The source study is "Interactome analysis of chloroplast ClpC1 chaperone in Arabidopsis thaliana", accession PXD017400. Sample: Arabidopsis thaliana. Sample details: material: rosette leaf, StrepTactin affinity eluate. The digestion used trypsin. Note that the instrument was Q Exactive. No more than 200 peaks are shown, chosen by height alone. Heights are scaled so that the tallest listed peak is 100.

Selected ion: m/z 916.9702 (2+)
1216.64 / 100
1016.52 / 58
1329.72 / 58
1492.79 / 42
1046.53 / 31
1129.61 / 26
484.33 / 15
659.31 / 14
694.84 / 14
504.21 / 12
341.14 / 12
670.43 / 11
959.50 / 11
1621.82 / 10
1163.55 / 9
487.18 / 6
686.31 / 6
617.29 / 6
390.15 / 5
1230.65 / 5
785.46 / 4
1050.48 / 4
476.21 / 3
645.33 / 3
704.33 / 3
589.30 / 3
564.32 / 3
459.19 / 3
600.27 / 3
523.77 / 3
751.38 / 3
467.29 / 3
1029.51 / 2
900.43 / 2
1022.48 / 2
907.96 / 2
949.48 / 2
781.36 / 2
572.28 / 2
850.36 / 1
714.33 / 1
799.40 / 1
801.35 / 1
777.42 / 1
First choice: NPEYISLGC[Propionamide]DSVPVLR
Reliability: probable
Molecular formula: C80H129N21O26S
Residues the ladder does not order: N1-P2, S11-V12, P13-R16
Fragment annotation: [(484.33, "y(4)"), (670.43, "y(6) +SV"), (785.46, "y(7) +D"), (959.50, "y(8) +C[Propionamide]"), (1016.52, "y(9) +G"), (1129.61, "y(10) +L"), (1216.64, "y(11) +S"), (1329.72, "y(12) +I"), (1492.79, "y(13) +Y"), (1621.82, "y(14) +E"), (504.21, "b(4)"), (617.29, "b(5) +I"), (704.33, "b(6) +S"), (487.18, "b(4)-NH3"), (600.27, "b(5)-NH3"), (686.31, "b(6)-H2O"), (799.40, "b(7)-H2O"), (476.21, "a(4)"), (907.96, "parent-H2O++")]